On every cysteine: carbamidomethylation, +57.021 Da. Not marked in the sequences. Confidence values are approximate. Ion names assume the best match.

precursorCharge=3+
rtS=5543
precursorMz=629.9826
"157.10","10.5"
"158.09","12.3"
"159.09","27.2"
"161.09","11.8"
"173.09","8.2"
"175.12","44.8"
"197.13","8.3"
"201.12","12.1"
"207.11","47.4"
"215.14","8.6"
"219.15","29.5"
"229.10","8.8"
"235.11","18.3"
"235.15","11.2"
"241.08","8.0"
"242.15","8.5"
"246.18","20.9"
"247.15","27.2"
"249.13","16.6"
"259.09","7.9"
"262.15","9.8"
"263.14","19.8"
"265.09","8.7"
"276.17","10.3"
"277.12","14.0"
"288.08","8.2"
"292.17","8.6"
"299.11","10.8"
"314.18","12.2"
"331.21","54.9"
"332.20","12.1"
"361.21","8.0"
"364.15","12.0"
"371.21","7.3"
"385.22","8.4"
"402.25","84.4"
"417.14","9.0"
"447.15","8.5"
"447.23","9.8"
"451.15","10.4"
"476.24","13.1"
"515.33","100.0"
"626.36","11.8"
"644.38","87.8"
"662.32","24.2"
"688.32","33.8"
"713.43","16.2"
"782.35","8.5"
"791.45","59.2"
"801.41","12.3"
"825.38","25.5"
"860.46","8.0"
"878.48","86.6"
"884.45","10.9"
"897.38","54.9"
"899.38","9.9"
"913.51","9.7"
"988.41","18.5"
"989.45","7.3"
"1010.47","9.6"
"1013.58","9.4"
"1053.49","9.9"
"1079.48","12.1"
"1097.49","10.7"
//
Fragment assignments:
m/z 175.12: y1 +R
m/z 331.21: y3 +GV
m/z 402.25: y4 +A
m/z 515.33: y5 +L
m/z 644.38: y6 +E
m/z 791.45: y7 +F
m/z 878.48: y8 +S
m/z 276.17: b2 +FK
m/z 447.23: b4 +GN
m/z 782.35: b7 +YGD
m/z 897.38: b8 +D
m/z 1010.47: b9 +I
m/z 1097.49: b10 +S
m/z 158.09: y1-NH3
m/z 314.18: y3-NH3
m/z 385.22: y4-NH3
m/z 626.36: y6-H2O
m/z 860.46: y8-H2O
m/z 1079.48: b10-H2O
m/z 157.10: internal GV
m/z 201.12: internal IS
m/z 207.11: internal SF-CO
m/z 235.11: internal SF
m/z 242.15: internal LAG
m/z 249.13: internal FE-CO
m/z 277.12: internal FE
m/z 288.08: internal GDD
m/z 364.15: internal SFE
m/z 451.15: internal YGDD
Sequences that fit:
1) FKGNYGDDISFELAGVR - 0.99
Mods: none
Formula: C85H126N22O27
Share of listed intensity explained: 64%
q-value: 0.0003
Order taken from the database: F1-K2, G3-N4, Y5-D7, G15-V16

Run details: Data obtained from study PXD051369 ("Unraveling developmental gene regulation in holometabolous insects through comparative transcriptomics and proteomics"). The sample was obtained from Bombyx mori. Sample details: material: whole animal; time: egg, freshly laid (white); stage: egg. Cleavage enzyme: trypsin. Measured on Orbitrap Exploris 480 (HCD).